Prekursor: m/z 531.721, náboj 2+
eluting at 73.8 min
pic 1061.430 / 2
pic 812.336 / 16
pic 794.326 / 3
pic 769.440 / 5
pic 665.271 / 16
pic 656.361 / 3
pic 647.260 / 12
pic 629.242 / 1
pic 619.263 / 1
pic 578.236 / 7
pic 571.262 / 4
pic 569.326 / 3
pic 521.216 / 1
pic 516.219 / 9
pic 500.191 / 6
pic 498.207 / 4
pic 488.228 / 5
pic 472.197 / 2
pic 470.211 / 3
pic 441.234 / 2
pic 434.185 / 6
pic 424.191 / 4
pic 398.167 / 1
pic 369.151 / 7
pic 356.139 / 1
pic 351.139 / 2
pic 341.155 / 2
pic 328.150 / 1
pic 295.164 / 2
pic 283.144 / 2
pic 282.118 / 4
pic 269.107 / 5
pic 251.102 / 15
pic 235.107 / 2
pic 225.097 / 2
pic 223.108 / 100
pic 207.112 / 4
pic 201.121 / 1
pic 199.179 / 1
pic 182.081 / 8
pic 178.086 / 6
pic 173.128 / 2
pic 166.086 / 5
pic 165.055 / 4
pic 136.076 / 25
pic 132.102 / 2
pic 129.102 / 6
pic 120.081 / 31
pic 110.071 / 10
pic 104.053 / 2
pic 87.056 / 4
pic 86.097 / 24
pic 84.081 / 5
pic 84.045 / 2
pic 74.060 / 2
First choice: SYFSGSHMF [0.99]
PTMs: none
Elemental formula: C49H63N11O14S
Bonds covered: 6 of 8
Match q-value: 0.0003
Source protein: Cyclin-J-like protein (CCNJL, Q8IV13)
Protein's organism: Homo sapiens
Fragment assignments:
* 104.05 = immonium M
* 110.07 = immonium H
* 120.08 = immonium F
* 136.08 = immonium Y
* 166.09 = y1
* 207.11 = FS-CO internal
* 223.11 = a2
* 225.10 = SH internal
* 235.11 = FS internal
* 251.10 = b2
* 269.11 = HM internal
* 282.12 = GSH internal
* 356.14 = SHM internal
* 369.15 = SGSH internal
* 398.17 = b3
* 434.19 = y3
* 521.22 = y4
* 578.24 = y5
* 647.26 = y6-H2O
* 665.27 = y6
* 794.33 = y7-H2O
* 812.34 = y7

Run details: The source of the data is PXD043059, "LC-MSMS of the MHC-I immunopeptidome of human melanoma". Sample: Homo sapiens. The sample: extract: MHC class I immunoprecipitated peptides. Note that the peptides were measured with no protease digestion. Instrument for these spectra: orbitrap.